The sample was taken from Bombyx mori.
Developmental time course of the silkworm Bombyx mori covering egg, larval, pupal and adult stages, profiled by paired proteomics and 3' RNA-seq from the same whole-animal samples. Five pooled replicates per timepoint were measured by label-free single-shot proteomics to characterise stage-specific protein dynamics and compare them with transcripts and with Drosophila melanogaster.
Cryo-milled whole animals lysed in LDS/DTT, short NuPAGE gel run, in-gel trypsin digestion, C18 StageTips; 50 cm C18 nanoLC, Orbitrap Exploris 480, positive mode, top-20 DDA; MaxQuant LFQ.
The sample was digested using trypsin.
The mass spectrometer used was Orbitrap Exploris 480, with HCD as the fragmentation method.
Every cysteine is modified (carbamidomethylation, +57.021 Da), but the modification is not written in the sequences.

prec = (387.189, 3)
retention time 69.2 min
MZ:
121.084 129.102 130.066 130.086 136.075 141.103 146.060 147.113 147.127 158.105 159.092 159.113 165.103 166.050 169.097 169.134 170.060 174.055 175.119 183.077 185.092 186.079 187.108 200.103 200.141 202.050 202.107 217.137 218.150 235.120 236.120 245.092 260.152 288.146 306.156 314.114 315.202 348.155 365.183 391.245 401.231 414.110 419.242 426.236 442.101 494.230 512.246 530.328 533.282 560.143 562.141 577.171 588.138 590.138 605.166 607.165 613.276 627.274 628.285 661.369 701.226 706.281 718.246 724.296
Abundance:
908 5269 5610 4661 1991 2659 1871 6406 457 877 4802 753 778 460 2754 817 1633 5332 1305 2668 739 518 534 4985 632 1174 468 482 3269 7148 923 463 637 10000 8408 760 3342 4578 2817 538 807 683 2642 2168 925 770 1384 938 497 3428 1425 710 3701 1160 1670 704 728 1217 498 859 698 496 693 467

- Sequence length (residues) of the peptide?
  9 amino acid residues.

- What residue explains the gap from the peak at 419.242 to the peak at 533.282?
  The interval measures 114.040 and matches asparagine (N), residue mass 114.043.

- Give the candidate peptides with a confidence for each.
  HPALNDFW(diox)K
Confidence: 90%

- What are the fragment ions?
  129.102 y1-H2O+ | 130.086 y1-NH3+ | 141.103 int PA-CO | 147.113 y1+ | 159.092 imm W | 169.097 int PA | 235.120 b2+ | 288.146 b3-H2O+ | 306.156 b3+ | 348.155 y2-NH3+ | 365.183 y2+ | 391.245 a4+ | 401.231 b4-H2O+ | 419.242 b4+ | 512.246 y3+ | 533.282 b5+ | 627.274 y4+ | 724.296 y5-NH3+

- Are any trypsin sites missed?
  No missed sites.